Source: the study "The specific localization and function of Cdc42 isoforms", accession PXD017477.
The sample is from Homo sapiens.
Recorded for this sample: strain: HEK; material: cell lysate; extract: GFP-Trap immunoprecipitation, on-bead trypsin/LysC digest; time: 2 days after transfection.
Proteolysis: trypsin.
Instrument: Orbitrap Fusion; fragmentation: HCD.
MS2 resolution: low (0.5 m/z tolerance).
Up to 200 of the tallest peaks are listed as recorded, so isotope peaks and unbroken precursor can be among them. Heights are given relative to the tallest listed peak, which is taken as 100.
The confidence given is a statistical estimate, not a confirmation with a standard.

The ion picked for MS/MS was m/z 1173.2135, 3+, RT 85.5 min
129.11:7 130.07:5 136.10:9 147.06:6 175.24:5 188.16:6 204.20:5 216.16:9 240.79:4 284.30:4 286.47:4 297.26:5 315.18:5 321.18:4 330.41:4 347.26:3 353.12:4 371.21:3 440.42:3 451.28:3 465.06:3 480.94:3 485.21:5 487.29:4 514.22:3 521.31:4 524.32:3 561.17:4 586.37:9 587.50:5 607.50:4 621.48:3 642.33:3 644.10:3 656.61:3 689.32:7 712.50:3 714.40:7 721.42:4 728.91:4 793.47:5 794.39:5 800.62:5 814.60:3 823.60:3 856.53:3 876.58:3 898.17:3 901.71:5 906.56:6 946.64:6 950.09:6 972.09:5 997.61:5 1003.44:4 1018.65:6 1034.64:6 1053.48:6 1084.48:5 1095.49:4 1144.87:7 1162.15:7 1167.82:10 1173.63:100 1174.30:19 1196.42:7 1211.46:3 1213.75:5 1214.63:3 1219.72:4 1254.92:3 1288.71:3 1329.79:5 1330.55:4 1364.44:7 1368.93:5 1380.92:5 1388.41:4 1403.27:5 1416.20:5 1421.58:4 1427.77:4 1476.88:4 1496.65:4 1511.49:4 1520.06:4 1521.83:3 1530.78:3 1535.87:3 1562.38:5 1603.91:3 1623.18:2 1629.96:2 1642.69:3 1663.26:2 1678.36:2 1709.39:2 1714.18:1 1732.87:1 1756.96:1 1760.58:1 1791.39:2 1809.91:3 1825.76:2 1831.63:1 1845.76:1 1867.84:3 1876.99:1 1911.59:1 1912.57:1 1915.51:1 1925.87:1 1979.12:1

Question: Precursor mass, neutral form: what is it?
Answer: Subtract 1.00728 from the m/z and multiply the result by 3: 3516.619 Da.

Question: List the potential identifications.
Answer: RSTYLGDWYSVNWMEDSDVEDLTKETLHK (confidence 99%)

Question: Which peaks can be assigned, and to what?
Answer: 216.16 a2; 136.10 Y immonium; 147.06 y1; 1084.48 y9; 1213.75 y10; 793.47 b7; 1427.77 y12; 284.30 y2; 1095.49 y18(2+); 1214.63 y10 isotope; 621.48 b5; 856.53 y7; 1629.96 y14

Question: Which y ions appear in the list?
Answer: y1, y2, y7, y9, y10, y12, y14 and y18.

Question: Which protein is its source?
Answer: Legumain (LGMN, Q99538), residues 225 to 253.

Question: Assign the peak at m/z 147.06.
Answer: m/z 147.06 is y1: the last residue (K), charge 1+.

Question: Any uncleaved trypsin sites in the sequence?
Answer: No cut occurred after R1 and K24, so the count is 2.